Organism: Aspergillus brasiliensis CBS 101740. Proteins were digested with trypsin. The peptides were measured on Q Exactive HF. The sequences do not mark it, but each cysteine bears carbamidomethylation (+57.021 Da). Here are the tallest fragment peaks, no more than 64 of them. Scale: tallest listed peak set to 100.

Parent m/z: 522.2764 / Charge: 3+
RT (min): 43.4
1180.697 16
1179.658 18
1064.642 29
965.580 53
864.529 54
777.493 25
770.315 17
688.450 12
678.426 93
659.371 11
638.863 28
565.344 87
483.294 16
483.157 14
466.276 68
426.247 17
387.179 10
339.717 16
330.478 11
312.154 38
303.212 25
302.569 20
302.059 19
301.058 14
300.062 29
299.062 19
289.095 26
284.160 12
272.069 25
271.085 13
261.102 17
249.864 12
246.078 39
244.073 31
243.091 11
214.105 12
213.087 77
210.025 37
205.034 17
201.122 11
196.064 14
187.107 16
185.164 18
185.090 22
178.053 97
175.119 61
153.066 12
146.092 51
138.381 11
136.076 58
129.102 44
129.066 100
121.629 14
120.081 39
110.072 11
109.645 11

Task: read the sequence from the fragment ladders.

Precursor record: m/z 522.2764 | charge 3+ | neutral mass 1563.807 Da.

Beginning at water plus a proton (19.018), read the y ions from the C-terminus:
y1 175.119: +156.101 = R
y2 303.212: +128.093 = K
y3 466.276: +163.064 = Y
y4 565.344: +99.068 = V
y5 678.426: +113.082 = L/I
y6 777.493: +99.067 = V
y7 864.529: +87.036 = S
y8 965.580: +101.051 = T
y9 1064.642: +99.062 = V
y10 1179.658: +115.016 = D
Between the last y ion and the whole peptide (MH+): 385.16 = an unresolved gap

Combined: <gap 385.16>DVTSVLVYKR. These steps give only the mass of each gap. L is written for L/I.

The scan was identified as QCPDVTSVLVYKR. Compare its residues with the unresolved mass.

- QC(+57.02)P: calculated 385.142, observed 385.16
Total: 1563.808 Da calculated, 1563.807 Da from the precursor.

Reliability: 99%
Fragment ions: immonium Y (136.076), y1+ (175.119), PD-CO internal (185.090), SV internal (187.107), VT internal (201.122), PD internal (213.087), a2+ (261.102), b2-H2O+ (271.085), b2-NH3+ (272.069), b2+ (289.095), y2+ (303.212), PDV internal (312.154), y5++ (339.717), y11+++ (426.247), y3+ (466.276), y8++ (483.294), y4+ (565.344), y11++ (638.863), y5+ (678.426), b7-H2O+ (770.315), y6+ (777.493), y7+ (864.529), y8+ (965.580), y9+ (1064.642), y10+ (1179.658)